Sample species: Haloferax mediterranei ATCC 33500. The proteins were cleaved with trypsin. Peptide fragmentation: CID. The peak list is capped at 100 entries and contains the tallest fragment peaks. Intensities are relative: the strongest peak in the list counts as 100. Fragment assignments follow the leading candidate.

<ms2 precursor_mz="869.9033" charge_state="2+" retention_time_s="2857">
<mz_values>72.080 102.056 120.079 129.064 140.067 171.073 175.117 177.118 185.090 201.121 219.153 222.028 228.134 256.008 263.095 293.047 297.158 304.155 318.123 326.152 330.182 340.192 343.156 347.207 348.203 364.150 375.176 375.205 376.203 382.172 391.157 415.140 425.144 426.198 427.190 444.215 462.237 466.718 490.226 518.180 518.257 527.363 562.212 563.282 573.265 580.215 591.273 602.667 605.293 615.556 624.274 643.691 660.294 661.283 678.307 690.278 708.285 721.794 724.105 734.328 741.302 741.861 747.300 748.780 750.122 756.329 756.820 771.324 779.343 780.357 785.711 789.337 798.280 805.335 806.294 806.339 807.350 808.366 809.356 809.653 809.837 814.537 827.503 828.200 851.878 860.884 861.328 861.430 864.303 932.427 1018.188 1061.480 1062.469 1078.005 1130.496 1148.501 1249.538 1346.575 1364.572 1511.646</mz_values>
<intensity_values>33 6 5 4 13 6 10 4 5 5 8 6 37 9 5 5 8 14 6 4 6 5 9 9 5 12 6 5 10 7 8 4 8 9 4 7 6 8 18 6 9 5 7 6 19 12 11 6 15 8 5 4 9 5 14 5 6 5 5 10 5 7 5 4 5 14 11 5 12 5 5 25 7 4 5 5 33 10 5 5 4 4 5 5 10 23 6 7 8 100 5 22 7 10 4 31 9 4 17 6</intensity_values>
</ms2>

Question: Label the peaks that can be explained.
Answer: immonium V (72.080); immonium E (102.056); immonium F (120.079); b2 (129.064); y1 (175.117); b3 (228.134); a4 (347.207); int. FDT (364.150); b4 (375.205); y8^2+ (466.718); b5 (490.226); y4 (518.257); a6 (563.282); b6-18 (573.265); b6 (591.273); y5 (605.293); b7-18 (660.294); b7 (678.307); y6 (734.328); y13^2+ (756.329); b8-18 (789.337); b8 (807.350); parent-18^2+ (860.884); y8 (932.427); y9 (1061.480); y10-18 (1130.496); y10 (1148.501); y11 (1249.538); y12-18 (1346.575); y12 (1364.572); y13 (1511.646)

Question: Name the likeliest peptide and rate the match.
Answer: AGVFDTSEPTESDVER
Confidence in the match: probable, 90%

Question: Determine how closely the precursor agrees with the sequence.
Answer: The m/z should be 869.8919 in theory, so the error is +13.1 ppm.

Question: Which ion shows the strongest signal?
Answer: The ion at m/z 932.427 is y8, corresponding to the last 8 residues (PTESDVER), charge 1+.